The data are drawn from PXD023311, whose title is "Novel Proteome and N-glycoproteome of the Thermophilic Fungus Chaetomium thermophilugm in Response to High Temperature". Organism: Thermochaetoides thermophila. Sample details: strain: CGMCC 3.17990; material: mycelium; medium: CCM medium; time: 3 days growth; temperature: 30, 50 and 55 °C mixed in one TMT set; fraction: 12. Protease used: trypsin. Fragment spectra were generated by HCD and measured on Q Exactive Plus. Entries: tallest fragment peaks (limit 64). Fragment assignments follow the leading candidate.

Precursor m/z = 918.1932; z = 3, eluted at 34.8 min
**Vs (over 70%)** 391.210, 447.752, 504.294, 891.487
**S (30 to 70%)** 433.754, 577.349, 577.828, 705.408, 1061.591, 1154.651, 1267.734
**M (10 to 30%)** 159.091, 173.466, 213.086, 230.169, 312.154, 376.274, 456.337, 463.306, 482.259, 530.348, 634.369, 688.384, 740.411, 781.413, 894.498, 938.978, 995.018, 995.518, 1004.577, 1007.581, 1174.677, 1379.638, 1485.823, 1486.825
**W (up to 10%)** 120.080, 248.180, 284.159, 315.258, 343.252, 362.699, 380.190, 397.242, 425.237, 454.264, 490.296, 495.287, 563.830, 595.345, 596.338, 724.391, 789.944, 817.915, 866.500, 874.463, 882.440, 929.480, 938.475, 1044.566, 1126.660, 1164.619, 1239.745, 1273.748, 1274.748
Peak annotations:
| m/z | ion |
|---|---|
| 376.27 | y1+ +K(tmt) |
| 463.31 | y2+ +S |
| 577.35 | y3+ +N |
| 705.41 | y4+ +Q |
| 891.49 | y5+ +W |
| 1004.58 | y6+ +I |
| 1061.59 | y7+ +G |
| 1174.68 | y8+ +I |
| 1273.75 | y9+ +V |
| 1485.82 | y11+ +PD |
| 495.29 | b2+ +(tmt)-AH(cam) |
| 596.34 | b3+ +T |
| 724.39 | b5+ +GA |
| 362.70 | b5++ |
| 781.41 | b6+ +G |
| 391.21 | b6++ |
| 894.50 | b7+ +I |
| 447.75 | b7++ |
| 1007.58 | b8+ +L |
| 504.29 | b8++ |
| 1154.65 | b9+ +F |
| 577.83 | b9++ |
| 1267.73 | b10+ +L |
| 634.37 | b10++ |
| 740.41 | b12++ +PD |
| 789.94 | b13++ +V |
| 688.38 | y4-NH3+ |
| 874.46 | y5-NH3+ |
| 1044.57 | y7-NH3+ |
| 866.50 | a7+ |
| 1126.66 | a9+ |
| 1239.75 | a10+ |
| 213.09 | int(PD) |
| 312.15 | int(PDV) |
| 425.24 | int(LPDV) |
| 482.26 | int(PDVIG) |
| 595.35 | int(PDVIGI) |
| 120.08 | F immonium |
| 159.09 | W immonium |
| 230.17 | whole tag |
| 1274.75 | y9+ isotope |
| 1486.83 | y11+ isotope |
Best match: (tmt)-AH(cam)TGAGILFLPDVIGIWQNSK(tmt)
P(correct): 40%
Measured neutral mass: 2751.558 Da